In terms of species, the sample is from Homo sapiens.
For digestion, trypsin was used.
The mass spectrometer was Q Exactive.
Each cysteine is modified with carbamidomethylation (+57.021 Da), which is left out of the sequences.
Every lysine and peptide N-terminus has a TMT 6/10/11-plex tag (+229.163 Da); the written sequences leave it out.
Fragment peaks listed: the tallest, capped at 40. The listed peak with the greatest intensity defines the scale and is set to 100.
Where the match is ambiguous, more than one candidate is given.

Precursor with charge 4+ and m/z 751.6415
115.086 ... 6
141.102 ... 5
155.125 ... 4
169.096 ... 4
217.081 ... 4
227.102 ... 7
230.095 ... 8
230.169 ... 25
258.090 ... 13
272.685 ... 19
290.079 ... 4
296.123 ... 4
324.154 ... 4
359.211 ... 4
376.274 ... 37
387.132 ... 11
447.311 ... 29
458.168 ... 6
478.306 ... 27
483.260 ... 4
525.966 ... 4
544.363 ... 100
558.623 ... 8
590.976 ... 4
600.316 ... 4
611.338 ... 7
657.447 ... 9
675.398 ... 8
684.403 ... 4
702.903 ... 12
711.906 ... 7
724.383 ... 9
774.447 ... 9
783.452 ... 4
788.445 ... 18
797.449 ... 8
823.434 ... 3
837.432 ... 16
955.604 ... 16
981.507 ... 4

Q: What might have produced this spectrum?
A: EKRT(ph)PAPEPEPCEASELPAK
Confidence: very high, 99%

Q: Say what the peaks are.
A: y3 at 544.36, y1 at 376.27, y2 at 447.31, b4-H3PO4^2 at 478.31, intact tag at 230.17, y3^2 at 272.69, b10-H3PO4^2 at 788.45, b10^2 at 837.43, b4-H3PO4 at 955.60, int. PC at 258.09, int. EPC at 387.13, y4 at 657.45, b8^2 at 724.38, b10^3 at 558.62, b8-H3PO4^2 at 675.40, int. PC-CO at 230.10, b6^2 at 611.34, int. PE at 227.10, int. PCEA at 458.17, int. PA-CO at 141.10, int. SE at 217.08, b13-H3PO4^2 at 981.51, b8^3 at 483.26, b11^3 at 590.98, int. PA at 169.10, b1 at 359.21, int. PEP at 324.15, int. CE at 290.08

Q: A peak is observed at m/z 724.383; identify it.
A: The ion observed at m/z 724.383 is b8^2. It represents the first 8 residues (EKRTPAPE), charge 2+.

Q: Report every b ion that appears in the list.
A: b1, b6, b8, b10 and b11.

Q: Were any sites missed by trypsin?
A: 2 altogether: after K2 and R3.